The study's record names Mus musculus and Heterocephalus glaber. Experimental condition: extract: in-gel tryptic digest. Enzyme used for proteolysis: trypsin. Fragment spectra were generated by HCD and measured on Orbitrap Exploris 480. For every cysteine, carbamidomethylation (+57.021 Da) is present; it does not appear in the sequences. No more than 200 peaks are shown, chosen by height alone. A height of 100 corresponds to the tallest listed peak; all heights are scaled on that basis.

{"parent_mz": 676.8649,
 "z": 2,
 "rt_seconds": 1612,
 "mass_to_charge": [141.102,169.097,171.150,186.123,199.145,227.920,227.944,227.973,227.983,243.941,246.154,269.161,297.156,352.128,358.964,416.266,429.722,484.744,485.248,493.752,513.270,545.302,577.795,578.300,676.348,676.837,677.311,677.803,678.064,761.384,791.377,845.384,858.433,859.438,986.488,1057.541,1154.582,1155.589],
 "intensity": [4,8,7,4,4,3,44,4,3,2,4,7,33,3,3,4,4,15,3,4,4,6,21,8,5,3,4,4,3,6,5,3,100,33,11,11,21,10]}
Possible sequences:
  VVPAQPSEEGLAR (0.99)
Mods: none
Chemical formula: C58H97N17O20
Theoretical neutral mass: 1351.7096 Da
Annotated peaks:
246.154,y2+
416.266,y4+
545.302,y5+
761.384,y7+
858.433,y8+
429.722,y8++
986.488,y9+
493.752,y9++
1057.541,y10+
1154.582,y11+
577.795,y11++
199.145,b2+
484.744,y9-H2O++
171.150,a2+
141.102,internal PA-CO
169.097,internal PA
297.156,internal PAQ
485.248,y9-H2O++ isotope
578.300,y11++ isotope
859.438,y8+ isotope
1155.589,y11+ isotope